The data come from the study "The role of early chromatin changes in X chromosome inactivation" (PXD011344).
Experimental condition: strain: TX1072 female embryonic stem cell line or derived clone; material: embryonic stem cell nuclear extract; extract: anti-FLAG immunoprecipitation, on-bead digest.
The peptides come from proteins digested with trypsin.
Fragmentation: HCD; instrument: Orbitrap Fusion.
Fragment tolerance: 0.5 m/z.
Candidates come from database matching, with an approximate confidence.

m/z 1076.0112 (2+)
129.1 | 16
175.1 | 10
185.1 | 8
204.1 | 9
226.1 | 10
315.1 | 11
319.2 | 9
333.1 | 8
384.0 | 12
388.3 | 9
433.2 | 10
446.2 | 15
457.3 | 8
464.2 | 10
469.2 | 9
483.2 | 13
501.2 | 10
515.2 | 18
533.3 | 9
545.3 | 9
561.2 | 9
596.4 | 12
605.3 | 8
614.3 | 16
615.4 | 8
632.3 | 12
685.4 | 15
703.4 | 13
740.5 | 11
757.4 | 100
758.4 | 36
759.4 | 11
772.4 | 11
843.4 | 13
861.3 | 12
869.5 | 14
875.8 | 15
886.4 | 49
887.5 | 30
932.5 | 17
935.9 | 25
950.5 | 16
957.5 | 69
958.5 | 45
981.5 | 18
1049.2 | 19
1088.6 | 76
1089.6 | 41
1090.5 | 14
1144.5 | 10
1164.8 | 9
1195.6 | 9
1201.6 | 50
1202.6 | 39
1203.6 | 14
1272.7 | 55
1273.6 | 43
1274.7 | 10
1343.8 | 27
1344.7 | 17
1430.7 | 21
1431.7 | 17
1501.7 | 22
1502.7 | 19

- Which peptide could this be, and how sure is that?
  #1 STGSMSVASAALMAEPVQNGSR	near certain, 99%

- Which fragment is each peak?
  m/z 175.1: y(1)
m/z 315.1: b(4)-H2O
m/z 319.2: y(3)
m/z 333.1: b(4)
m/z 433.2: y(4)
m/z 446.2: b(5)-H2O
m/z 464.2: b(5)
m/z 533.3: b(6)-H2O
m/z 561.2: y(5)
m/z 632.3: b(7)-H2O
m/z 703.4: b(8)-H2O
m/z 757.4: y(7)
m/z 758.4: y(7) isotope
m/z 861.3: b(10)-H2O
m/z 869.5: y(8)-NH3
m/z 886.4: y(8)
m/z 887.5: y(8) isotope
m/z 932.5: b(11)-H2O
m/z 950.5: b(11)
m/z 957.5: y(9)
m/z 958.5: y(9) isotope
m/z 1088.6: y(10)
m/z 1089.6: y(10) isotope
m/z 1201.6: y(11)
m/z 1202.6: y(11) isotope
m/z 1272.7: y(12)
m/z 1273.6: y(12) isotope
m/z 1343.8: y(13)
m/z 1344.7: y(13) isotope
m/z 1430.7: y(14)
m/z 1431.7: y(14) isotope
m/z 1501.7: y(15)
m/z 1502.7: y(15) isotope

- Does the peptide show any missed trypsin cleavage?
  Missed cleavages: none.

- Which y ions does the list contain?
  y1, y3, y4, y5, y7, y8, y9, y10, y11, y12, y13, y14 and y15.

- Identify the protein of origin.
  RAS protein activator like 2 (Rasal2, E9PW37), residues 1043 to 1064.